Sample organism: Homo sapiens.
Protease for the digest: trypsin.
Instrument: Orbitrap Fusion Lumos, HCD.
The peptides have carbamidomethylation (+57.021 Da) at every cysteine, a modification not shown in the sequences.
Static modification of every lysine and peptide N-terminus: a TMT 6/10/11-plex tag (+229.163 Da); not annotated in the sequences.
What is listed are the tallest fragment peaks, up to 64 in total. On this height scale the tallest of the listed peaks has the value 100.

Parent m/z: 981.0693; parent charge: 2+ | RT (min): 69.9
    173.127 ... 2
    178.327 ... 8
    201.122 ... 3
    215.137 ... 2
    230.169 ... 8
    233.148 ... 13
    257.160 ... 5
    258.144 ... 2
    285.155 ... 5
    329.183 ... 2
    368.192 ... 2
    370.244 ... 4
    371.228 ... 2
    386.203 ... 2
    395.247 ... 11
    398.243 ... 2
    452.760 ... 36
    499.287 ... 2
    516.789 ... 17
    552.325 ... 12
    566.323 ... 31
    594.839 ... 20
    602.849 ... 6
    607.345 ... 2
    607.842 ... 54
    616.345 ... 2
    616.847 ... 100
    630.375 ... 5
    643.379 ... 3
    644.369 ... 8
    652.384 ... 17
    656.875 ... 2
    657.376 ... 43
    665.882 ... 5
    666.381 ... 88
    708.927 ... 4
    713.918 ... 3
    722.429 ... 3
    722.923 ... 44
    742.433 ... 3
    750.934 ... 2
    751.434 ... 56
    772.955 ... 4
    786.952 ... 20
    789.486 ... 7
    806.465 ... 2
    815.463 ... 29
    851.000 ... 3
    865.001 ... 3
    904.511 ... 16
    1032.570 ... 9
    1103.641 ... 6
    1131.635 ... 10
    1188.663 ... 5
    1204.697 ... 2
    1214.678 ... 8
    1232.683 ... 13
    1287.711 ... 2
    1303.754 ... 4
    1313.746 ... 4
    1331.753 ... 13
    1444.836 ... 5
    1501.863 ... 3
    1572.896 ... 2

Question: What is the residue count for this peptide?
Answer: Its length is 15 residues.

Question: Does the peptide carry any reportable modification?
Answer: Nope.

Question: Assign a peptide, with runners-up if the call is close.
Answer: SKDDQVTVIGAGVTL (prob. 99%)

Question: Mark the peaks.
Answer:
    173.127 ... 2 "internal VT-CO"
    178.327 ... 8 "unassigned"
    201.122 ... 3 "internal VT"
    215.137 ... 2 "y2-H2O"
    230.169 ... 8 "whole tag"
    233.148 ... 13 "y2"
    257.160 ... 5 "unassigned"
    258.144 ... 2 "internal GVT"
    285.155 ... 5 "internal GAGV"
    329.183 ... 2 "internal QVT"
    368.192 ... 2 "unassigned"
    370.244 ... 4 "unassigned"
    371.228 ... 2 "y4-H2O"
    386.203 ... 2 "unassigned"
    395.247 ... 11 "unassigned"
    398.243 ... 2 "unassigned"
    452.760 ... 36 "unassigned"
    499.287 ... 2 "y6-H2O"
    516.789 ... 17 "unassigned"
    552.325 ... 12 "unassigned"
    566.323 ... 31 "unassigned"
    594.839 ... 20 "unassigned"
    602.849 ... 6 "unassigned"
    607.345 ... 2 "unassigned"
    607.842 ... 54 "b7-H2O^2+"
    616.345 ... 2 "unassigned"
    616.847 ... 100 "b7^2+"
    630.375 ... 5 "y7"
    643.379 ... 3 "unassigned"
    644.369 ... 8 "unassigned"
    652.384 ... 17 "unassigned"
    656.875 ... 2 "unassigned"
    657.376 ... 43 "b8-H2O^2+"
    665.882 ... 5 "unassigned"
    666.381 ... 88 "b8^2+"
    708.927 ... 4 "unassigned"
    713.918 ... 3 "b9-H2O^2+"
    722.429 ... 3 "unassigned"
    722.923 ... 44 "b9^2+"
    742.433 ... 3 "b10-H2O^2+"
    750.934 ... 2 "unassigned"
    751.434 ... 56 "b10^2+"
    772.955 ... 4 "unassigned"
    786.952 ... 20 "b11^2+"
    789.486 ... 7 "b3"
    806.465 ... 2 "b12-H2O^2+"
    815.463 ... 29 "b12^2+"
    851.000 ... 3 "unassigned"
    865.001 ... 3 "b13^2+"
    904.511 ... 16 "b4"
    1032.570 ... 9 "b5"
    1103.641 ... 6 "a6"
    1131.635 ... 10 "b6"
    1188.663 ... 5 "unassigned"
    1204.697 ... 2 "a7"
    1214.678 ... 8 "b7-H2O"
    1232.683 ... 13 "b7"
    1287.711 ... 2 "unassigned"
    1303.754 ... 4 "a8"
    1313.746 ... 4 "b8-H2O"
    1331.753 ... 13 "b8"
    1444.836 ... 5 "b9"
    1501.863 ... 3 "b10"
    1572.896 ... 2 "b11"

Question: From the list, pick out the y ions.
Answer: y2 and y7.

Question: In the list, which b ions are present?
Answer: b3, b4, b5, b6, b7, b8, b9, b10, b11, b12 and b13.

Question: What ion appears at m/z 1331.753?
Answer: Assignment for m/z 1331.753: b8, i.e. the first 8 residues (SKDDQVTV), charge 1+.

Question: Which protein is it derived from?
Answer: Transketolase (TKT, P29401), residues 498 to 512.